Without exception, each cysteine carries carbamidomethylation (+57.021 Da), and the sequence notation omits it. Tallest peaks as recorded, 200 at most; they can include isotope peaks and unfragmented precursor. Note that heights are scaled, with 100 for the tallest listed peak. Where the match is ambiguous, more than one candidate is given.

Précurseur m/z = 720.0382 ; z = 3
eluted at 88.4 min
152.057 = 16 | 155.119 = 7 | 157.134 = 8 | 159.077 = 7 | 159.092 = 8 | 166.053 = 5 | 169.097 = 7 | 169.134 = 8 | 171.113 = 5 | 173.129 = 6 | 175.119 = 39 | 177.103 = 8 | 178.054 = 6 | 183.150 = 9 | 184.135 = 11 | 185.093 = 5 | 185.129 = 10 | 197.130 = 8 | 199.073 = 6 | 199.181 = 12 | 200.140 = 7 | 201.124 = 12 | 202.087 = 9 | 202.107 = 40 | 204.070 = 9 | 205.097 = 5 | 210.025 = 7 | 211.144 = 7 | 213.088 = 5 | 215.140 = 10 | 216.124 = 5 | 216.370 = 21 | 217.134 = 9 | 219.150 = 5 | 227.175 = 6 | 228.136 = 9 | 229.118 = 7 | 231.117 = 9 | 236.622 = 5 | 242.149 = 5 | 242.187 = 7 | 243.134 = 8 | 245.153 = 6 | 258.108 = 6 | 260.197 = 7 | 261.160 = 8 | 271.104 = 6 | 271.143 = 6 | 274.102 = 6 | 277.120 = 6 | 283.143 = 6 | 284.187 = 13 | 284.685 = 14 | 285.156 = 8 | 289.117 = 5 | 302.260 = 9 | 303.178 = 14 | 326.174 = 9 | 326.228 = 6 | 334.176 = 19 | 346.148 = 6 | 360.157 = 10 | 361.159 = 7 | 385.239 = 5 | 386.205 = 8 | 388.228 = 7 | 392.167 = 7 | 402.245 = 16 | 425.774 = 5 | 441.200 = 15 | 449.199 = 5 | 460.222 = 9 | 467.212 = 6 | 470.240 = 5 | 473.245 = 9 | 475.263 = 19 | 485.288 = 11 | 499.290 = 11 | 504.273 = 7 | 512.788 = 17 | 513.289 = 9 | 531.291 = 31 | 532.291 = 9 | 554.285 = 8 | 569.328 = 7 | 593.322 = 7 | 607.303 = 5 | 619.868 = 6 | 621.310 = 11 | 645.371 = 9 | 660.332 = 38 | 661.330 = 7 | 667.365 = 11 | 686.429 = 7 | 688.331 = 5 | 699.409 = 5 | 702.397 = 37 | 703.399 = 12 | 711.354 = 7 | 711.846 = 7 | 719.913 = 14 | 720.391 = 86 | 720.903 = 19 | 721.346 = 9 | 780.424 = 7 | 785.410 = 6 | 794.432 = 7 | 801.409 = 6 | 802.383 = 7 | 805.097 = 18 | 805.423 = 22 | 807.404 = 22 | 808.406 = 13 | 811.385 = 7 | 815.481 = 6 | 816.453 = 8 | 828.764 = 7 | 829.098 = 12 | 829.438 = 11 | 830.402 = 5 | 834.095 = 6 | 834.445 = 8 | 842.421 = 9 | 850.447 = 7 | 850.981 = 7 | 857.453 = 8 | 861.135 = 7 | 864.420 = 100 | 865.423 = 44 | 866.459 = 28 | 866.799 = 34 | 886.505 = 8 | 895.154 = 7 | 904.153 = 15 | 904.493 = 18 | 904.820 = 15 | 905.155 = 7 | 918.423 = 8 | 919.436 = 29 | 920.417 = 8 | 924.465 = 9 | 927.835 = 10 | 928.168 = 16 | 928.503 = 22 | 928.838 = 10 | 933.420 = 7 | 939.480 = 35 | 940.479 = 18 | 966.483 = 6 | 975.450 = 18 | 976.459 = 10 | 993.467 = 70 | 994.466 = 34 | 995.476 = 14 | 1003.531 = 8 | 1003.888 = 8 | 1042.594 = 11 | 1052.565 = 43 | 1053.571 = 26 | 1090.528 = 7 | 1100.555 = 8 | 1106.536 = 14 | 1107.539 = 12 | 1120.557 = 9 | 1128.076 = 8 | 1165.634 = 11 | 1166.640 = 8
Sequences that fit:
- LKAGEPLDDLLEGFEEVQR, very high, 99%
Modifications: none
Monoisotopic mass: 2157.0954 Da
Error: -1.2 ppm
Explained intensity: 35%
Cleavages seen: 12 of 18
Protein match: Carboxyvinyl-carboxyphosphonate phosphorylmutase (Esi_0003_0046, D7FVV1)
Location: 316-334
Order not fixed by the main ion series: L1-K2, A3-E5, P6-D9
Peak assignments: y1 = 175.119, b2 = 242.187, int AGE = 258.108, y2 = 303.178, int PLD = 326.174, int KAGE = 386.205, y3 = 402.245, int PLDD = 441.200, b9²⁺ = 470.240, b5 = 499.290, y4 = 531.291, y4 iso1 = 532.291, int PLDDL = 554.285, y5 = 660.332, y5 iso1 = 661.330, b13-H2O²⁺ = 667.365, y6 = 807.404, y6 iso1 = 808.406, y7 = 864.420, y7 iso1 = 865.423, b9 = 939.480, b9 iso1 = 940.479, y8-H2O = 975.450, y8-H2O iso1 = 976.459, y8 = 993.467, y8 iso1 = 994.466, y8 iso2 = 995.476, b10 = 1052.565, b10 iso1 = 1053.571, y9 = 1106.536, y9 iso1 = 1107.539, b11 = 1165.634, b11 iso1 = 1166.640

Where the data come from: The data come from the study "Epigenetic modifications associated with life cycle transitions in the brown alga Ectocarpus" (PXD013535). The sample derives from Ectocarpus siliculosus. Recorded for this sample: strain: Ec32; material: histones from isolated nuclei; extract: acid-extracted histones, SDS-PAGE gel band, protease digest. Digestion was done with trypsin. The spectra come from Q Exactive HF-X, and fragmentation was by HCD.